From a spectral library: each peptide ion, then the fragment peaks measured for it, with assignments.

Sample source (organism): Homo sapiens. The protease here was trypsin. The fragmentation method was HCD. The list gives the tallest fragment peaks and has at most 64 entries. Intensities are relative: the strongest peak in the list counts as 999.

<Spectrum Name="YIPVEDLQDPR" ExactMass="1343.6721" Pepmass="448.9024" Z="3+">
<masses>120.082 129.104 130.087 136.077 143.119 147.114 149.025 167.057 169.135 171.114 175.120 186.089 192.946 197.130 201.124 233.166 249.162 254.163 255.146 260.199 261.162 266.152 272.174 277.157 284.012 284.162 294.147 312.158 326.174 327.205 344.018 355.201 360.031 360.202 361.029 362.029 363.026 383.195 387.202 412.217 416.290 423.190 432.091 441.202 489.246 498.238 515.263 515.360 526.293 539.287 554.287 586.396 628.350 636.315 682.344 685.469 717.356 726.367 743.370 749.395 797.377 854.407 872.416 971.484</masses>
<heights>145 35 27 230 25 61 61 34 180 28 103 22 19 133 19 175 305 20 43 93 67 44 999 61 25 20 135 188 70 21 26 46 85 50 204 358 121 221 38 31 452 23 39 326 75 30 72 177 23 27 47 280 32 327 23 34 23 41 40 42 43 20 90 24</heights>
<annotation>"" "" "" "immonium Y" "" "" "" "" "" "" "y1" "" "" "" "" "" "a2" "y2-18" "y2-17" "" "" "" "y2" "b2" "" "" "" "" "int. PVE" "" "" "" "" "" "" "" "" "" "y3" "" "" "" "" "int. PVED" "" "y4-17" "y4" "" "" "" "int. PVEDL" "" "y5" "" "int. PVEDLQ" "" "b6" "" "y6" "" "" "y7-18" "y7" "y8"</annotation>
</Spectrum>
P(correct): 99%